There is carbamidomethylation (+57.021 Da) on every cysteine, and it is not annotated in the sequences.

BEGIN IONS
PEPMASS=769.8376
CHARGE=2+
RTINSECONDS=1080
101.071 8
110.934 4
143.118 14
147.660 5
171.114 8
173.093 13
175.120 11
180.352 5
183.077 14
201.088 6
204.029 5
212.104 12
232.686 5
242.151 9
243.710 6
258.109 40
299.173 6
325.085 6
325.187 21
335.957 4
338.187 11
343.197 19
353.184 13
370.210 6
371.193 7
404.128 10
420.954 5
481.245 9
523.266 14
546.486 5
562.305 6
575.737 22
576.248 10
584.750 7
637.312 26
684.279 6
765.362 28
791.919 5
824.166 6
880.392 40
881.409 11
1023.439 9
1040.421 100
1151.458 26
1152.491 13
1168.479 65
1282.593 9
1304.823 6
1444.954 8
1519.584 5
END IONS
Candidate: EAGLQCDQNGQYR
Conf.: 99%
Mods: only the fixed ones
Monoisotopic mass: 1537.6580 Da
Precursor error: +1.7 ppm
Matched intensity: 74%
Bonds covered: 10 of 12
Precursor neutral mass: 1537.661 Da
Order not shown by the fragments: E1-A2, G10-Q11
Interpreted peaks:
| m/z | ion |
|---|---|
| 1040.42 | y8 |
| 1168.48 | y9 |
| 880.39 | y7 |
| 258.11 | b3 |
| 765.36 | y6 |
| 637.31 | y5 |
| 1151.46 | y9-NH3 |
| 575.74 | y9-H2O^2 |
| 343.20 | a4 |
| 143.12 | internal-GL-CO |
| 183.08 | b2-H2O |
| 523.27 | y4 |
| 173.09 | a2 |
| 353.18 | b4-H2O |
| 338.19 | y2 |
| 175.12 | y1 |
| 481.25 | b5-H2O |
| 242.15 | internal-LQ |
| 101.07 | Imm-Q |
| 171.11 | internal-GL |
| 584.75 | y9^2 |
| 371.19 | b4 |
| 370.21 | internal-AGLQ |
| 299.17 | internal-GLQ |
| 201.09 | b2 |

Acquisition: In terms of species, the sample is from Homo sapiens. Method used for fragmentation: HCD.